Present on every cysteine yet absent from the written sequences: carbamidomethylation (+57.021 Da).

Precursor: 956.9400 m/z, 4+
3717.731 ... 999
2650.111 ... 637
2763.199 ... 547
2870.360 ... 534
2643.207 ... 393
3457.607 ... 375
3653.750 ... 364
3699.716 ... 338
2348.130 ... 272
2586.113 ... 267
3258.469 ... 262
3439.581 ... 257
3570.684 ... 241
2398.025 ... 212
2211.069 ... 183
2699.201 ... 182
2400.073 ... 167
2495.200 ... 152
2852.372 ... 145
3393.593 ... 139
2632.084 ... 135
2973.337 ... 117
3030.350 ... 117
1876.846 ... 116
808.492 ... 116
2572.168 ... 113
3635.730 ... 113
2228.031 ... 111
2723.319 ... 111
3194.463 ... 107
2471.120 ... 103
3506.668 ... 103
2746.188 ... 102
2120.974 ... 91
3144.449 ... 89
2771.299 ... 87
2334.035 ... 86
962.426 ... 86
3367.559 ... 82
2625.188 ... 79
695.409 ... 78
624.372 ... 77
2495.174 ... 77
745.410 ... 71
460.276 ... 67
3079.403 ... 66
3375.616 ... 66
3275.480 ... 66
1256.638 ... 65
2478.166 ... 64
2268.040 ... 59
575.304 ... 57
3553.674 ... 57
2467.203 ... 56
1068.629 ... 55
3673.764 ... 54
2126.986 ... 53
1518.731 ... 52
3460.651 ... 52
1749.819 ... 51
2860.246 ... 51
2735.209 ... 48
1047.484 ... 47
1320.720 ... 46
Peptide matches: {"GRCGGRM(+31.99)FDCRDVAFTVGEGEDHDIPIGIDKALE": 0.30}
Neutral mass: 3823.731 Da
Labelled peaks: 460.276 [y4], 575.304 [y5], 745.410 [y7], 1068.629 [y10], 1320.720 [y12]

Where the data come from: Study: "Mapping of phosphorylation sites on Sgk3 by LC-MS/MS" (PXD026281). Sample organism: Homo sapiens. Sample conditions: strain: HEK 293T cells (expression host); material: purified recombinant Sgk3 protein; extract: GluC digest. The protease used was Glu-C. Acquisition instrument: Q Exactive. Charge deconvolution was applied to those fragments whose charge was readable.